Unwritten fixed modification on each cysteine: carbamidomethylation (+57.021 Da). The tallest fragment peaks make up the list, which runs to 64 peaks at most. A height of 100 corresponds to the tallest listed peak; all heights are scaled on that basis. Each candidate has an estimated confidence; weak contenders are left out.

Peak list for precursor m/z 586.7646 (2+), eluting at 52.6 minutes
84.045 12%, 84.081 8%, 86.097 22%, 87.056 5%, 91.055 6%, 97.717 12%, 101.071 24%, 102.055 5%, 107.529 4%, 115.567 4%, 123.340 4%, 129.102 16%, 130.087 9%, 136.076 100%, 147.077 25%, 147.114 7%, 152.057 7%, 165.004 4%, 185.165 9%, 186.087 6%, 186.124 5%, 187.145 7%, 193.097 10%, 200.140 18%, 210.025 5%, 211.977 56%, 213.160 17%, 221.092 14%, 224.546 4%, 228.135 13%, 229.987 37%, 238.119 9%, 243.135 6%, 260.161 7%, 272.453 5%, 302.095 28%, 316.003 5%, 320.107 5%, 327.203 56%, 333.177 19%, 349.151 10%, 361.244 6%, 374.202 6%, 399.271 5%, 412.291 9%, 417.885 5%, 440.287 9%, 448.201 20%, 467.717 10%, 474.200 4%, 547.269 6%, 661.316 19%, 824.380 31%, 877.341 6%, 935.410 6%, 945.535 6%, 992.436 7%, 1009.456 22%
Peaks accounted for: 147.114 (y1), 333.177 (y3), 448.201 (y4), 547.269 (y5), 661.316 (y6), 824.380 (y7), 1009.456 (y9), 221.092 (b2), 349.151 (b3), 129.102 (y1-H2O), 130.087 (y1-NH3), 935.410 (y8-NH3), 467.717 (y8-H2O++), 992.436 (y9-NH3), 193.097 (a2), 84.045 (imm(E-H2O)), 84.081 (imm(K-NH3)), 87.056 (imm(N)), 101.071 (imm(Q)), 102.055 (imm(E)), 136.076 (imm(Y))
Match: YGQYNVDGEK (confidence 99%)
Modifications: none; Molecular formula: C51H73N13O19; Source protein: Isoleucine--tRNA ligase (ileS, A0A641A9N6); Position in protein: 251-260; Protein's organism: Staphylococcus aureus; Residues whose order the peaks leave open: G8-E9

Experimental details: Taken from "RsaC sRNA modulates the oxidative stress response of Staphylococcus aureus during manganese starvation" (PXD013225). Taxon: Staphylococcus aureus. The study examines how the atypical small RNA RsaC of Staphylococcus aureus controls the oxidative stress response, manganese import and nutritional immunity. Label-free proteomics compared cytoplasmic proteins of tested strains grown for 6 h in BHI or in manganese-depleted (chelex-treated) BHI with or without added MnCl2. Experimental condition: material: cytoplasmic proteins; method: label-free nanoLC-MS/MS. Digestion: trypsin.